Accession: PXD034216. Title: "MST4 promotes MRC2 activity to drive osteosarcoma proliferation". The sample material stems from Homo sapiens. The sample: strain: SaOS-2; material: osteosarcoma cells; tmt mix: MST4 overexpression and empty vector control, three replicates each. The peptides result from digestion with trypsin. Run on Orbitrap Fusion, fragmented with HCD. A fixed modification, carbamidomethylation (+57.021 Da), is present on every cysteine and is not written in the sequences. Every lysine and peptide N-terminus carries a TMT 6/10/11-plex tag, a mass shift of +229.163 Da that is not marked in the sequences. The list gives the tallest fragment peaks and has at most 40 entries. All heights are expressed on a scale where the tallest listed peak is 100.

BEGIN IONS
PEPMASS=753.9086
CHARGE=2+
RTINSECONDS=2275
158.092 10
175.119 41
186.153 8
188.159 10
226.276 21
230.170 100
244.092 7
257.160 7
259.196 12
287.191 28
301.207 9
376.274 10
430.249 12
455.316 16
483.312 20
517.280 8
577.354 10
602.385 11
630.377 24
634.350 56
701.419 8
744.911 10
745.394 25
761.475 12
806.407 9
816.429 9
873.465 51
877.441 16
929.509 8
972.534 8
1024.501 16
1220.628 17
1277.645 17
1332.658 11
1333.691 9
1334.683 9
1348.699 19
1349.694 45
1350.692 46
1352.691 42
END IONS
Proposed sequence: GPVFAGDVSSSVR
Match confidence: near certain
Also possible: none
Modifications: only the fixed ones; Calculated mass: 1505.8041 Da; Mass error: -1.0 ppm; Matched intensity: 61%; Species: Homo sapiens; Precursor neutral mass: 1505.803 Da; Residues the ladder does not order: P2-V3, G6-D7, S9-V12
Peaks accounted for: whole tag = 230.170, y6 = 634.350, b7 = 873.465, y1 = 175.119, b1 = 287.191, parent-NH3^2 = 745.394, b4 = 630.377, b3 = 483.312, y12 = 1220.628, a3 = 455.316, y10 = 1024.501, y9 = 877.441, a1 = 259.196, a4 = 602.385, parent-H2O^2 = 744.911, y1-NH3 = 158.092, y8 = 806.407, b5 = 701.419, b8 = 972.534, int AGD = 244.092, y2-NH3 = 257.160